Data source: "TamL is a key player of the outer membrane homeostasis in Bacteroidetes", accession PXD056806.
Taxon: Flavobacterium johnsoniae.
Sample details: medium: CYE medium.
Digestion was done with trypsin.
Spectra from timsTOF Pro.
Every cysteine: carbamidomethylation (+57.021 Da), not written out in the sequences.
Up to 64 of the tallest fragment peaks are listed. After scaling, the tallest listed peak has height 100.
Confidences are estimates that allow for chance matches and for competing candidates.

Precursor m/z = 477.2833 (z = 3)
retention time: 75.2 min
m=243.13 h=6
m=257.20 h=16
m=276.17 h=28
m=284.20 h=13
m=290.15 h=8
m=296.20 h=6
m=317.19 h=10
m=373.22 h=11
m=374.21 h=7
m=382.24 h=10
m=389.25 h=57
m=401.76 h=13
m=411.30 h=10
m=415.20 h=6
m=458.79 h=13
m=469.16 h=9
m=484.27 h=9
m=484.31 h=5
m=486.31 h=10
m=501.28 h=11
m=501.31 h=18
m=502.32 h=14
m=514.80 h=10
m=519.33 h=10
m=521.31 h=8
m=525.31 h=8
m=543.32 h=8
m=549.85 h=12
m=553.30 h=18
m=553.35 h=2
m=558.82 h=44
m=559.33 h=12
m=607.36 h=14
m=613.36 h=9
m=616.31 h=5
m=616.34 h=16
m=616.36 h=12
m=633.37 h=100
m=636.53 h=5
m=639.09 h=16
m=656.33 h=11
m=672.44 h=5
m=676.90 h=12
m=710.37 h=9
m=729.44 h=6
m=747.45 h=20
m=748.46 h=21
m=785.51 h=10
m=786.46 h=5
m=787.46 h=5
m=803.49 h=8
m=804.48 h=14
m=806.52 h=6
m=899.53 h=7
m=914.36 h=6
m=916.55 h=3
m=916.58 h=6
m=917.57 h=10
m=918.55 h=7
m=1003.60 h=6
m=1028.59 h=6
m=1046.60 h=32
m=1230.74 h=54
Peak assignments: 389.25 y3, 633.37 y5, 317.19 y5^2, 803.49 y7, 916.55 y8, 458.79 y8^2, 558.82 y10^2, 616.34 y5-NH3, 729.44 y6-NH3, 786.46 y7-NH3, 899.53 y8-NH3, 1028.59 y9-NH3, 296.20 b3-H2O, 284.20 int LGL, 373.22 int PFK, 486.31 int LPFK, 787.46 y7-NH3 iso1
Call: SLLAELGLPFKKN
ID confidence: fairly confident
Modifications: none
Calculated mass: 1428.8341 Da
Error: -4.2 ppm
Intensity explained: 37%
Bond coverage: 5 of 12
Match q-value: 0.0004
Protein match: Large ribosomal subunit protein uL5 (rplE, A5FMY8)
Protein positions: 171-183
Protein's organism: Flavobacterium johnsoniae
Precursor neutral mass: 1428.828 Da
Order not fixed by the main ion series: S1-L3, A4-E5, G7-L8, P9-F10, K11-N13